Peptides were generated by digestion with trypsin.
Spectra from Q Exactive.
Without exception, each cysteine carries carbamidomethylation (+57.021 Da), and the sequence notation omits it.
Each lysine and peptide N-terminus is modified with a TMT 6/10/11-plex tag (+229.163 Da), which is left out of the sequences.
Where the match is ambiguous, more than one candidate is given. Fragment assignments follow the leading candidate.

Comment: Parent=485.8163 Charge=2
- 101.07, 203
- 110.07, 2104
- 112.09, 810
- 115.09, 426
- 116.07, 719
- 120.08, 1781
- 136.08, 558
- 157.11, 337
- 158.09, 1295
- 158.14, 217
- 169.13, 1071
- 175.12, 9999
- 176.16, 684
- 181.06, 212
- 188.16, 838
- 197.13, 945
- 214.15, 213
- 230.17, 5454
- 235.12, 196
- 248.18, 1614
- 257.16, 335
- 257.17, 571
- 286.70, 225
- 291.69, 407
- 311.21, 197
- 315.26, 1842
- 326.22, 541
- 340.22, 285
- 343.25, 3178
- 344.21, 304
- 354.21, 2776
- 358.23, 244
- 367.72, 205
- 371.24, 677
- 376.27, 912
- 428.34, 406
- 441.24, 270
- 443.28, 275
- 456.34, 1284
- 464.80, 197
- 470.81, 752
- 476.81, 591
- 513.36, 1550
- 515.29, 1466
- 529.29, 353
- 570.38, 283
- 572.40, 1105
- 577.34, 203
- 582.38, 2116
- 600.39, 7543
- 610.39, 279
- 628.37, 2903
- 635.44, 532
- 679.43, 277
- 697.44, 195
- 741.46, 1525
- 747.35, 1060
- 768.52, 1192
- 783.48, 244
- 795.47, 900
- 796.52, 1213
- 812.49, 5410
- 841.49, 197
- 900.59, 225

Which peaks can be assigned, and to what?
Imm-R-NH3 112.09
y1-H2O 157.11
y1-NH3 158.09
internal-PV-CO 169.13
y1 175.12
internal-PV 197.13
tag ion 230.17
y2-NH3 257.16
a1 315.26
b1 343.25
y3-NH3 354.21
y3 371.24
a2 428.34
y4-NH3 441.24
b2 456.34
p-H2O++ 476.81
b3 513.36
y5 515.29
a4 572.40
b4-H2O 582.38
b4 600.39
y6 628.37
b5-H2O 679.43
b5 697.44

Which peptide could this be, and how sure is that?
LIGSPVR
Probability correct: 99%
Lower-ranked matches: n/a

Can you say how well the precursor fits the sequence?
Computed m/z 485.8160, giving +0.7 ppm error.

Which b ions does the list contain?
b1, b2, b3, b4 and b5.